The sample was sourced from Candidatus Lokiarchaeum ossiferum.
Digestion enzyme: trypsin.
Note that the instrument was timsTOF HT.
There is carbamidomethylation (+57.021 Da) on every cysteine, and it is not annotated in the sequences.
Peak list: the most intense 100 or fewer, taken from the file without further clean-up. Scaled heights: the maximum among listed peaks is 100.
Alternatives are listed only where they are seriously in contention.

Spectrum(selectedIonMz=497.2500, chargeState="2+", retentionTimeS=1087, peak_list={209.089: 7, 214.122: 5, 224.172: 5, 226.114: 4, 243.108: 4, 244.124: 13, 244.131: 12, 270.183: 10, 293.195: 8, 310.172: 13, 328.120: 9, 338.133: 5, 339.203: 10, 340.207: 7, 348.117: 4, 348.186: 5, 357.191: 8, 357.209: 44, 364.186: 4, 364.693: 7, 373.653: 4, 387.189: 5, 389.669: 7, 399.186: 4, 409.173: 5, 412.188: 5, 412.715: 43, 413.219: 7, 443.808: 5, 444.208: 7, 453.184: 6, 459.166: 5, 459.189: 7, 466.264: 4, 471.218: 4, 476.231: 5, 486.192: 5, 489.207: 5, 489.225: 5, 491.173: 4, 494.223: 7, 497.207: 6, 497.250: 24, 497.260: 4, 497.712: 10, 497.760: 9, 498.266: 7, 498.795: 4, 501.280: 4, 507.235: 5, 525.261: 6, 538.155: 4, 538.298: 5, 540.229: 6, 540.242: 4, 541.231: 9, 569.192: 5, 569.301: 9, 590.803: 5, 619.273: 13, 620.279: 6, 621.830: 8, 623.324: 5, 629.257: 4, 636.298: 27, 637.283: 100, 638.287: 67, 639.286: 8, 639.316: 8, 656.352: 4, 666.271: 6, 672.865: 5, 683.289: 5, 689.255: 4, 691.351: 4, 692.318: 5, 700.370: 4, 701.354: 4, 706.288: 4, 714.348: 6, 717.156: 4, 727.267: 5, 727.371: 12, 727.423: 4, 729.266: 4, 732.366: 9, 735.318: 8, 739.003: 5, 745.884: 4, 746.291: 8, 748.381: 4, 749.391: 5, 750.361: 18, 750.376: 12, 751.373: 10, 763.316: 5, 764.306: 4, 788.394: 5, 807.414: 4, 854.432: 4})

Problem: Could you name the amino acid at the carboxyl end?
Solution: Residue: lysine (K).

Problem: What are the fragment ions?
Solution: b2-H2O = 226.114 | b2 = 244.131 | y2 = 310.172 | b3-H2O = 339.203 | b3 = 357.209 | int. PN(+0.98)DY = 491.173 | prec 2+ = 497.250 | y4 = 540.229 | b5 = 569.301 | y5-H2O = 619.273 | y5-H2O iso1 = 620.279 | y5 = 637.283 | y5 iso1 = 638.287 | y5 iso2 = 639.286 | y6-H2O = 732.366 | y6 = 750.361

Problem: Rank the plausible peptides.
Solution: DKIPN(+0.98)DYK
P(correct): 0.95

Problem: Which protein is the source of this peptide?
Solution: FAD-binding PCMH-type domain-containing protein (NEF87_004856, A0ABY6I174), residues 284 to 291.

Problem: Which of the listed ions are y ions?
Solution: y2, y4, y5 and y6.

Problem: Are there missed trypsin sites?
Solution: 1 missed, following K2.